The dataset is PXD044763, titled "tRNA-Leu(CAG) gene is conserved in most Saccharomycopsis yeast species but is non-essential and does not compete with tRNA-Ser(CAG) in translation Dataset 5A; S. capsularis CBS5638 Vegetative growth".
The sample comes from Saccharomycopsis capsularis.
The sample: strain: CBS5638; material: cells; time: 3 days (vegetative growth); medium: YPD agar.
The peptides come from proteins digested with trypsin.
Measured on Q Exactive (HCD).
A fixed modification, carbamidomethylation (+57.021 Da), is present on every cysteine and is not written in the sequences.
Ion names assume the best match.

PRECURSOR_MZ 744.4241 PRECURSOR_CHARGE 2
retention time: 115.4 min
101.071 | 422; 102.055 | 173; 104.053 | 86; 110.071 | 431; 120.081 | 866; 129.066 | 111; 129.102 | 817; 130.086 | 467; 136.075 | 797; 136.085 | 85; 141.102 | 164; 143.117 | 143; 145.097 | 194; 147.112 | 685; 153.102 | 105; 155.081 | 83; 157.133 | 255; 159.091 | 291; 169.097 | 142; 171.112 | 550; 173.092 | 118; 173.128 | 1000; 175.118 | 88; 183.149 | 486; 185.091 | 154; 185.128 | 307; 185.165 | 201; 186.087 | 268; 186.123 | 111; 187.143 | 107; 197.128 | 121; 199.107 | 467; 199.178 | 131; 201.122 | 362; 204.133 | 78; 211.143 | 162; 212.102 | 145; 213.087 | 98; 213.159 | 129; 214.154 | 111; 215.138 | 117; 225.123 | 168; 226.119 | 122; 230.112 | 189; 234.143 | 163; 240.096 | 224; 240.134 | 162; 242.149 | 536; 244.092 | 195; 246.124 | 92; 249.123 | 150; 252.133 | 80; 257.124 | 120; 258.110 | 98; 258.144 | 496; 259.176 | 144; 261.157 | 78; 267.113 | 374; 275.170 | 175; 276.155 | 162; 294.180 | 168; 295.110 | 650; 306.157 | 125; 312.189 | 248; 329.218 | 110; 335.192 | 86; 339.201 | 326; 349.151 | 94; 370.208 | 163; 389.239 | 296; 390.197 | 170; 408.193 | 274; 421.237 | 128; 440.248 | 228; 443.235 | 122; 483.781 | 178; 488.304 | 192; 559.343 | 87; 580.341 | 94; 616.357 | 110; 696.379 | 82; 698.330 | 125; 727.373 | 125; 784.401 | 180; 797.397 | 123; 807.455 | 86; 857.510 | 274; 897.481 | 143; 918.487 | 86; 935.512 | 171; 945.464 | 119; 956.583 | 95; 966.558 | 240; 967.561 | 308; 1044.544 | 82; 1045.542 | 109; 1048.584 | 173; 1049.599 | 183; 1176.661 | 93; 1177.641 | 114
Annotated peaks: 147.112 is y1 | 276.155 is y2 | 389.239 is y3 | 488.304 is y4 | 559.343 is y5 | 807.455 is y7 | 935.512 is y8 | 1048.584 is y9 | 1176.661 is y10 | 199.107 is b2 | 312.189 is b3 | 440.248 is b4 | 129.102 is y1-H2O | 130.086 is y1-NH3 | 258.144 is y2-H2O | 918.487 is y8-NH3 | 294.180 is b3-H2O | 171.112 is a2 | 339.201 is PLQ internal | 370.208 is QLQ internal | 580.341 is PLQLQ internal | 101.071 is imm. Q | 102.055 is imm. E | 120.081 is imm. F
Candidate: TPLQLQTFAVLEK - high
Modified residues: none
Chemical formula: C69H114N16O20
Calculated mass: 1486.8395 Da
Error: -4.0 ppm
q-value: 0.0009
Measured neutral mass: 1486.834 Da
Cleavage: one end was not made by the enzyme
Order taken from the database: T1-P2, T7-F8